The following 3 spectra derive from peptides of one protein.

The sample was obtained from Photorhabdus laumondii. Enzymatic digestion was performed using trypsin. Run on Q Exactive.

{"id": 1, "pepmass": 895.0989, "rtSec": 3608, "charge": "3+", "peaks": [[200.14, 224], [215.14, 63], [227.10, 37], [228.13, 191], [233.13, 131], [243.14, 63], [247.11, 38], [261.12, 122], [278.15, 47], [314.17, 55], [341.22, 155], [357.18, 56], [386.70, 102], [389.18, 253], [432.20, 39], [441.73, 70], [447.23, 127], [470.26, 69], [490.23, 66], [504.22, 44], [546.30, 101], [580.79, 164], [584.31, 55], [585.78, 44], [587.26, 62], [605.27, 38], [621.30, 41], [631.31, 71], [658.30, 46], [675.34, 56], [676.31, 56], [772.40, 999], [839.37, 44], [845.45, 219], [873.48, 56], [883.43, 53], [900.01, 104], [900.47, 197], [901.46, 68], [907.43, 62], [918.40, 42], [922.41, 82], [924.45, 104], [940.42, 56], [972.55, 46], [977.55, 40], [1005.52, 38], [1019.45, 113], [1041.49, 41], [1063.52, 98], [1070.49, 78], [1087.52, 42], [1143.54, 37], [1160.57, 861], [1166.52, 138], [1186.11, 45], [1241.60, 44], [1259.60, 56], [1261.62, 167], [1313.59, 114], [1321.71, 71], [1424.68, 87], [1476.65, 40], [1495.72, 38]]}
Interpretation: NLLENPGWYTAYTPYQPEVSQGR [99%]
Peak labels: 772.40: y7, 1160.57: y10, 389.18: PYQ internal, 200.14: a2, 228.13: b2, 1261.62: y11, 580.79: y10++, 341.22: b3, 233.13: PY-CO internal, 447.23: y4, 261.12: PY internal, 924.45: b8, 386.70: y7++, 546.30: y5, 1063.52: y9, 1424.68: y12, 631.31: y11++, 441.73: y8-H2O++, 470.26: b4, 490.23: TPYQ internal, 907.43: b8-NH3, 675.34: y6, 357.18: LEN internal, 1259.60: b11, 676.31: PGWYTA internal, 584.31: b5, 883.43: y8-NH3, 1241.60: b11-H2O, 504.22: PGWY internal, 1087.52: b9, 1041.49: y18-H2O++, 605.27: PGWYT internal, 1495.72: y13, 1143.54: y10-NH3, 227.10: PE internal
Another precursor seems to contribute: EIAYFFTEDEIC[Carbamidomethyl]PR/2 at m/z 895.41, with 243.14: b2, 314.17: b3, 432.20: y3, 918.40: y7, 1019.45: y8, 1166.52: y9, 1313.59: y10, 1476.65: y11

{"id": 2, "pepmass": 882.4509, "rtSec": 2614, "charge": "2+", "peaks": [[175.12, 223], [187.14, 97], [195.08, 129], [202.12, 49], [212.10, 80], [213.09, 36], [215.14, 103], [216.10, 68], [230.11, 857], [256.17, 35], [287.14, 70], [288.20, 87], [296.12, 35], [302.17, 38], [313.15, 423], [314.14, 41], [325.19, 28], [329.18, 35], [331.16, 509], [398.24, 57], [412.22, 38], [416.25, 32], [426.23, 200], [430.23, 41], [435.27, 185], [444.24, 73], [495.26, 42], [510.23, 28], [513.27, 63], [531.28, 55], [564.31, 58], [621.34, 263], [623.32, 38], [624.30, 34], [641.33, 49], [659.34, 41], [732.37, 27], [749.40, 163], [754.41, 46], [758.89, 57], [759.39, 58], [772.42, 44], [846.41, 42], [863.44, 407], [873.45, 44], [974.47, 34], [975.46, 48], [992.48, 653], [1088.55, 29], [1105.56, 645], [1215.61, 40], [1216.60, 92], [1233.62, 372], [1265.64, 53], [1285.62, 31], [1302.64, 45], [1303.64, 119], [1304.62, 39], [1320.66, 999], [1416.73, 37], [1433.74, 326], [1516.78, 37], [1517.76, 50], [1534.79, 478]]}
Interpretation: TQTLSQLENQGEFIR [99%]
Peak labels: 1320.66: y11, 230.11: b2, 992.48: y8, 1105.56: y9, 331.16: b3, 1534.79: y13, 313.15: b3-H2O, 863.44: y7, 1233.62: y10, 1433.74: y12, 621.34: y5, 175.12: y1, 426.23: b4-H2O, 435.27: y3, 749.40: y6, 215.14: TL internal, 187.14: TL-CO internal, 1216.60: y10-NH3, 288.20: y2, 212.10: b2-H2O, 444.24: b4, 216.10: SQ internal, 513.27: b5-H2O, 759.39: y13-NH3++, 564.31: y4, 758.89: y13-H2O++, 531.28: b5, 1517.76: y13-NH3, 641.33: b6-H2O, 202.12: a2, 975.46: y8-NH3, 754.41: b7-H2O, 1302.64: y11-H2O, 873.45: precursor-H2O++, 772.42: b7, 846.41: y7-NH3, 314.14: b3-NH3, 430.23: QTLS internal, 659.34: b6, 1215.61: y10-H2O, 302.17: TLS internal, 1516.78: y13-H2O, 213.09: b2-NH3, 329.18: LSQ internal, 974.47: y8-H2O, 416.25: a4, 1088.55: y9-NH3, 732.37: y6-NH3

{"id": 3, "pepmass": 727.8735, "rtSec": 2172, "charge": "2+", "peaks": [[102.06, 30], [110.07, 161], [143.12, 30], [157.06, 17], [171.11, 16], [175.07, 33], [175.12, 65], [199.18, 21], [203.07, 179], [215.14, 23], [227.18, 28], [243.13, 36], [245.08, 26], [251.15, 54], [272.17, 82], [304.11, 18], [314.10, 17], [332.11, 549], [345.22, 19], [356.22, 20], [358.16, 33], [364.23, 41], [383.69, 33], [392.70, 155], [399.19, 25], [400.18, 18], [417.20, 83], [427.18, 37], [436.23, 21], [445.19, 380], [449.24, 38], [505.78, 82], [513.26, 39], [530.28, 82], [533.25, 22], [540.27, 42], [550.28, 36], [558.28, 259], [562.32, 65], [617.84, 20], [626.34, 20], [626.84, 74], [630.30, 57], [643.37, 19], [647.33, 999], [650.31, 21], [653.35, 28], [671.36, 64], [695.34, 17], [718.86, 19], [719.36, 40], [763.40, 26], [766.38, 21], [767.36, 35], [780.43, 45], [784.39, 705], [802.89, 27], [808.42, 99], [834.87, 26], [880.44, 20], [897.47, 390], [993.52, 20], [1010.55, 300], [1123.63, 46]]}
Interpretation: SDEILLHPNFNR [99%]
Peak labels: 647.33: y5, 784.39: y6, 332.11: b3, 897.47: y7, 445.19: b4, 1010.55: y8, 558.28: b5, 203.07: b2, 110.07: immonium H, 392.70: y6++, 808.42: b7, 417.20: a4, 505.78: y8++, 530.28: a5, 626.84: y10++, 175.12: y1, 562.32: y9++, 671.36: b6, 630.30: y5-NH3, 251.15: LH internal, 1123.63: y9, 780.43: a7, 540.27: b5-H2O, 364.23: LLH internal, 719.36: precursor-NH3++, 449.24: y7++, 427.18: b4-H2O, 550.28: y4, 243.13: EI internal, 767.36: y6-NH3, 358.16: DEI internal, 175.07: a2, 102.06: immonium E, 227.18: IL internal, 653.35: b6-H2O, 245.08: DE internal, 215.14: EI-CO internal, 533.25: y4-NH3, 436.23: y3, 199.18: IL-CO internal, 617.84: y10-H2O++, 356.22: EIL internal, 880.44: y7-NH3, 993.52: y8-NH3, 718.86: precursor-H2O++, 643.37: a6, 304.11: a3, 314.10: b3-H2O

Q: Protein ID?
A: Glycine dehydrogenase (decarboxylating) (gcvP, Q7N199).

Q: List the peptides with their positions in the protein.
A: TQTLSQLENQGEFIR (2-16), NLLENPGWYTAYTPYQPEVSQGR (101-123), SDEILLHPNFNR (470-481).

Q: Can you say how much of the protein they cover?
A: 5% coverage, from 50 of 958 residues.